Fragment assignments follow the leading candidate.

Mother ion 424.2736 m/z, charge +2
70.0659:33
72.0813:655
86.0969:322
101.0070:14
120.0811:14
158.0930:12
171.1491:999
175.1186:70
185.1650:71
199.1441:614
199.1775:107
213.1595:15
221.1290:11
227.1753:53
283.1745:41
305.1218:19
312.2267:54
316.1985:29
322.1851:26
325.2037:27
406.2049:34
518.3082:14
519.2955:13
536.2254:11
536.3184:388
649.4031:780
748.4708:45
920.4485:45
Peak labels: {"72.0813": "immonium V", "86.0969": "immonium L/I", "120.0811": "immonium F", "158.0930": "y1-NH3", "171.1491": "a2", "175.1186": "y1", "185.1650": "int VI-CO", "199.1441": "b2", "213.1595": "int VI", "227.1753": "int IL", "312.2267": "b3", "316.1985": "y5-H2O++", "322.1851": "y2", "325.2037": "y5++", "406.2049": "y3-NH3", "518.3082": "y4-H2O", "519.2955": "y4-NH3", "536.3184": "y4", "649.4031": "y5", "748.4708": "y6"}
ID: VVILTFR 99%
Modifications: none
Precursor error: -0.1 ppm
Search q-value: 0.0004
Residues the ladder does not order: L4-T5

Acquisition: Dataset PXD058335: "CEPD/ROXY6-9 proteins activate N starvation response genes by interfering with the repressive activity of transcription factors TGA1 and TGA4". Derived from Arabidopsis thaliana. Experimental condition: strain: Col-0; material: root; treatment: biotin 150 µM, 1 h; extract: streptavidin pull-down of biotinylated proteins. The proteins were cleaved with trypsin. Recorded on Q Exactive HF. Processing: isotope clusters collapsed and converted to charge 1; other peaks left as measured.